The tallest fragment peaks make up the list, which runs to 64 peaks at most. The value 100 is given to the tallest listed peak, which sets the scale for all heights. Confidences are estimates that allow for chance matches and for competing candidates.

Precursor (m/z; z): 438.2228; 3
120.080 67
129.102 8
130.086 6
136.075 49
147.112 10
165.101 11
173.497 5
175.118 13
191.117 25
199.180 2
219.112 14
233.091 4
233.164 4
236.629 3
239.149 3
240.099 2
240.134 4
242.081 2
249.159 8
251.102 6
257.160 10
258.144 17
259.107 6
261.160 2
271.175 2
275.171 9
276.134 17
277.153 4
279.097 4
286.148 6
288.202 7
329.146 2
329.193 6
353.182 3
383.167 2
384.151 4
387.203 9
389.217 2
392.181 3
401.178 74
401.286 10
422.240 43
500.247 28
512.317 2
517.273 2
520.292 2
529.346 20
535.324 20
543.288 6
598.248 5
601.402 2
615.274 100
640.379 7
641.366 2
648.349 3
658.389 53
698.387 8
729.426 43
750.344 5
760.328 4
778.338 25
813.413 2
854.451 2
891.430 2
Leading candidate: REDVDYIFQK
Confidence: high
Chemical formula: C59H89N15O19 | Precursor error: +0.5 ppm | Source protein: Macrophage metalloelastase (Mmp12, P34960) | Position in protein: 131-140 | Neutral mass: 1311.647 Da
Peak labels:
- y1, 147.112
- y2, 275.171
- y3, 422.240
- y4, 535.324
- y5, 698.387
- y6, 813.413
- b2, 286.148
- b3, 401.178
- b4, 500.247
- b5, 615.274
- b6, 778.338
- b7, 891.430
- y1-H2O, 129.102
- y1-NH3, 130.086
- y2-H2O, 257.160
- y2-NH3, 258.144
- b3-H2O, 383.167
- b3-NH3, 384.151
- b5-NH3, 598.248
- b6-H2O, 760.328
- a6, 750.344
- internal IF-CO, 233.164
- internal YI-CO, 249.159
- internal DY-CO, 251.102
- internal IF, 261.160
- internal FQ, 276.134
- internal YI, 277.153
- internal DY, 279.097
- internal IFQ, 389.217
- internal DYI, 392.181
- imm. F, 120.080
- imm. Y, 136.075
Probably mixed in: FAEQLIR/2 at m/z 438.75, with y1 175.118, b2 219.112, y2 288.202, y3 401.286, y4 529.346, y5 658.389, y6 729.426

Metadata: Material from Mus musculus was analysed. Cleaved with trypsin. Run on Orbitrap Fusion Lumos, fragmented with HCD.